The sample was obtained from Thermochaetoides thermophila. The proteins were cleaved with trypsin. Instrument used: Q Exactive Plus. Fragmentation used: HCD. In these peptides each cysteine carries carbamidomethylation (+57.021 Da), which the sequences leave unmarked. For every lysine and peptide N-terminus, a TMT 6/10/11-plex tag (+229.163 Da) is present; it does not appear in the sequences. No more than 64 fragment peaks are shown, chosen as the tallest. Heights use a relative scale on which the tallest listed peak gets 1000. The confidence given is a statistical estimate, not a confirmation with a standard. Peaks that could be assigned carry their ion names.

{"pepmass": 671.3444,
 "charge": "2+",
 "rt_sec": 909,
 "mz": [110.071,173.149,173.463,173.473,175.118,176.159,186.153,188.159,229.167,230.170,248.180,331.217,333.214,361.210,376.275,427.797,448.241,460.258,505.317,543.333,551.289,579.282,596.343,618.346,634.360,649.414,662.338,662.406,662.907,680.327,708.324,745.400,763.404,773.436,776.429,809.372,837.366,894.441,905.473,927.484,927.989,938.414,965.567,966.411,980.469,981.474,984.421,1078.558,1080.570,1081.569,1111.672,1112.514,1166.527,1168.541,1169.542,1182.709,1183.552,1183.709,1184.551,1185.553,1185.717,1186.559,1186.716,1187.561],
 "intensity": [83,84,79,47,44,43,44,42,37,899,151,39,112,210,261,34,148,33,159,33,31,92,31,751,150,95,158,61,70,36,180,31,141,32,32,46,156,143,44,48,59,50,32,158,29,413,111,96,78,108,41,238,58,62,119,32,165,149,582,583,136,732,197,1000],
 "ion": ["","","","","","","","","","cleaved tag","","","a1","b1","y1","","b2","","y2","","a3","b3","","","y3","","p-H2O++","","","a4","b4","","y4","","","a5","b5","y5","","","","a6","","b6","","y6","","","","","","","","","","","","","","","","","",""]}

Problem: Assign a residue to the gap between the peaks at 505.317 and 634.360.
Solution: The gap comes to 129.043. The residue that fits is glutamate (E), residue mass 129.043.

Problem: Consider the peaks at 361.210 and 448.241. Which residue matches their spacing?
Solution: The gap comes to 87.031. The residue that fits is serine (S), residue mass 87.032.

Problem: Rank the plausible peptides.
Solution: MSMEEEK
Conf.: 99%